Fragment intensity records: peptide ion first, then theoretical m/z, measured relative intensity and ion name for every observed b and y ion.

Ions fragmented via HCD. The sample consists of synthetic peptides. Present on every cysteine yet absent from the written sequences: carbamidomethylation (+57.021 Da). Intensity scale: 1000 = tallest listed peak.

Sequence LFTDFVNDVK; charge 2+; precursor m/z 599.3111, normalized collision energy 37
147.113 ... 449 "y1"; 246.181 ... 892 "y2"; 261.160 ... 723 "b2";
361.208 ... 334 "y3"; 362.207 ... 89 "b3"; 475.251 ... 852 "y4";
574.320 ... 479 "y5"; 624.303 ... 11 "b5"; 721.388 ... 692 "y6";
723.371 ... 8 "b6"; 836.415 ... 494 "y7"; 837.414 ... 172 "b7";
937.463 ... 1000 "y8"; 1084.531 ... 174 "y9"

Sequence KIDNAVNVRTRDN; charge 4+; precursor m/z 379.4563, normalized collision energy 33
133.061 ... 52 "y1"; 242.186 ... 37 "b2"; 248.088 ... 13 "y2";
331.172 ... 16 "y5²⁺"; 357.213 ... 109 "b3"; 371.212 ... 23 "b10³⁺";
380.707 ... 478 "y6²⁺"; 404.189 ... 21 "y3"; 437.728 ... 1000 "y7²⁺";
471.256 ... 149 "b4"; 487.262 ... 439 "y8²⁺"; 505.237 ... 51 "y4";
522.781 ... 86 "y9²⁺"; 542.293 ... 135 "b5"; 637.316 ... 10 "y11²⁺"

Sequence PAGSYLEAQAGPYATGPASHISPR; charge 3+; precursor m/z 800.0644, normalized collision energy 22
169.097 ... 213 "b2"; 175.119 ... 60 "y1"; 226.119 ... 154 "b3";
272.172 ... 148 "y2"; 305.177 ... 51 "y5²⁺"; 313.151 ... 201 "b4";
348.693 ... 67 "y6²⁺"; 359.204 ... 363 "y3"; 432.738 ... 414 "y8²⁺";
461.249 ... 493 "y9²⁺"; 472.288 ... 105 "y4"; 476.214 ... 174 "b5";
511.773 ... 312 "y10²⁺"; 547.291 ... 197 "y11²⁺"; 589.298 ... 340 "b6";
609.347 ... 59 "y5"; 677.349 ... 526 "y13²⁺"; 696.379 ... 146 "y6";
705.860 ... 1000 "y14²⁺"; 718.341 ... 572 "b7"; 741.378 ... 500 "y15²⁺";
789.378 ... 347 "b8"; 805.408 ... 404 "y16²⁺"; 840.926 ... 594 "y17²⁺";
864.469 ... 616 "y8"; 905.448 ... 659 "y18²⁺"; 917.436 ... 275 "b9";
921.490 ... 623 "y9"; 961.990 ... 471 "y19²⁺"; 963.953 ... 79 "b20²⁺";
988.473 ... 363 "b10"; 1020.495 ... 193 "b21²⁺"; 1022.538 ... 369 "y10";
1043.521 ... 211 "y20²⁺"; 1045.495 ... 396 "b11"; 1064.011 ... 120 "b22²⁺";
1093.575 ... 164 "y11"; 1115.548 ... 280 "y22²⁺"; 1151.067 ... 226 "y23²⁺";
1305.611 ... 85 "b13"

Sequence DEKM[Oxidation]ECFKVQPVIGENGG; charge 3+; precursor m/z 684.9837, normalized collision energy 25
133.061 ... 239 "y2"; 245.077 ... 60 "b2"; 247.104 ... 243 "y3";
433.168 ... 108 "y5"; 546.252 ... 96 "y6"; 592.260 ... 57 "b9²⁺";
656.289 ... 408 "b10²⁺"; 742.373 ... 122 "y8"; 754.350 ... 705 "b12²⁺";
810.892 ... 898 "b13²⁺"; 839.402 ... 234 "b14²⁺"; 903.924 ... 1000 "b15²⁺";
904.937 ... 199 "y16²⁺"; 956.349 ... 116 "b7"; 960.945 ... 212 "b16²⁺"

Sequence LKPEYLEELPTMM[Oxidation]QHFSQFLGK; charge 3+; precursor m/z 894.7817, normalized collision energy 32
147.113 ... 231 "y1"; 204.134 ... 684 "y2"; 242.186 ... 290 "b2";
317.218 ... 295 "y3"; 464.287 ... 171 "y4"; 482.256 ... 72 "y8²⁺";
619.803 ... 64 "y10²⁺"; 679.377 ... 209 "y6"; 685.323 ... 99 "y11²⁺";
784.373 ... 1000 "y13²⁺"; 826.446 ... 257 "y7"; 840.915 ... 282 "y14²⁺";
905.437 ... 118 "y15²⁺"; 928.950 ... 71 "b15²⁺"; 963.505 ... 294 "y8";
969.958 ... 212 "y16²⁺"; 1002.514 ... 135 "b8"; 1026.500 ... 134 "y17²⁺";
1108.032 ... 128 "y18²⁺"; 1115.598 ... 125 "b9"; 1221.079 ... 128 "y20²⁺";
1238.599 ... 96 "y10"; 1567.740 ... 538 "y13"; 1680.824 ... 73 "y14"

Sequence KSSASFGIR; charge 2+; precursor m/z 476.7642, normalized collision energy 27
175.119 ... 78 "y1"; 216.134 ... 97 "b2"; 288.203 ... 5 "y2";
303.166 ... 14 "b3"; 345.224 ... 43 "y3"; 369.201 ... 3 "y7²⁺";
374.203 ... 22 "b4"; 412.717 ... 5 "y8²⁺"; 461.235 ... 12 "b5";
492.293 ... 66 "y4"; 579.325 ... 150 "y5"; 608.304 ... 9 "b6";
650.362 ... 114 "y6"; 665.325 ... 13 "b7"; 737.394 ... 495 "y7";
778.409 ... 25 "b8"; 824.426 ... 1000 "y8"

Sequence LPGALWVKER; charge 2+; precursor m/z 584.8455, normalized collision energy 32
175.119 ... 50 "y1"; 211.144 ... 35 "b2"; 268.166 ... 26 "b3";
304.162 ... 19 "y2"; 339.203 ... 106 "b4"; 359.206 ... 11 "y5²⁺";
415.748 ... 22 "y6²⁺"; 432.257 ... 54 "y3"; 451.266 ... 28 "y7²⁺";
452.287 ... 23 "b5"; 479.777 ... 63 "y8²⁺"; 528.303 ... 1000 "y9²⁺";
531.325 ... 114 "y4"; 638.366 ... 8 "b6"; 717.404 ... 239 "y5";
737.434 ... 4 "b7"; 830.488 ... 122 "y6"; 901.525 ... 48 "y7";
958.547 ... 253 "y8"; 994.572 ... 4 "b9"; 1055.600 ... 73 "y9"

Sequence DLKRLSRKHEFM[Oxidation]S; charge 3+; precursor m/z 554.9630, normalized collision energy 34
106.050 ... 497 "y1"; 229.118 ... 98 "b2"; 253.085 ... 434 "y2";
400.154 ... 118 "y3"; 435.269 ... 103 "b7²⁺"; 567.846 ... 463 "b9²⁺";
632.368 ... 942 "b10²⁺"; 653.838 ... 47 "y10²⁺"; 666.255 ... 64 "y5";
705.902 ... 1000 "b11²⁺"; 717.885 ... 112 "y11²⁺"; 779.420 ... 247 "b12²⁺"

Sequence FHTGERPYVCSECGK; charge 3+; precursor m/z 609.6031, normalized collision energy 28
147.113 ... 25 "y1"; 204.134 ... 36 "y2"; 285.135 ... 557 "b2";
364.165 ... 58 "y3"; 364.677 ... 10 "b6²⁺"; 386.182 ... 59 "b3";
493.208 ... 10 "y4"; 494.735 ... 4 "b8²⁺"; 544.270 ... 6 "b9²⁺";
550.231 ... 7 "y9²⁺"; 572.246 ... 5 "b5"; 580.240 ... 19 "y5";
624.285 ... 8 "b10²⁺"; 628.282 ... 15 "y10²⁺"; 692.803 ... 9 "y11²⁺";
721.314 ... 228 "y12²⁺"; 728.347 ... 7 "b6"; 732.322 ... 13 "b12²⁺";
740.270 ... 31 "y6"; 771.837 ... 1000 "y13²⁺"; 812.338 ... 7 "b13²⁺";
839.339 ... 10 "y7"; 840.367 ... 21 "y14²⁺"; 1099.455 ... 20 "y9"

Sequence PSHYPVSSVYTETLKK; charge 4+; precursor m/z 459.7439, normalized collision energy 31
147.113 ... 196 "y1"; 185.092 ... 25 "b2"; 243.111 ... 97 "b4²⁺";
245.173 ... 63 "y4²⁺"; 275.208 ... 272 "y2"; 291.637 ... 193 "b5²⁺";
322.151 ... 347 "b3"; 341.171 ... 126 "b6²⁺"; 360.219 ... 96 "y6²⁺";
384.687 ... 78 "b7²⁺"; 388.292 ... 115 "y3"; 428.203 ... 142 "b8²⁺";
441.750 ... 208 "y7²⁺"; 451.254 ... 79 "y12³⁺"; 477.738 ... 28 "b9²⁺";
485.214 ... 1000 "b4"; 489.340 ... 437 "y4"; 491.284 ... 92 "y8²⁺";
534.800 ... 74 "y9²⁺"; 578.316 ... 150 "y10²⁺"; 580.305 ... 24 "y15³⁺";
582.267 ... 135 "b5"; 618.382 ... 388 "y5"; 627.851 ... 25 "y11²⁺";
676.377 ... 31 "y12²⁺"; 681.336 ... 143 "b6"; 719.430 ... 785 "y6";
768.367 ... 57 "b7"; 855.400 ... 272 "b8"; 882.493 ... 708 "y7";
954.468 ... 135 "b9"; 981.562 ... 104 "y8"; 1155.626 ... 79 "y10"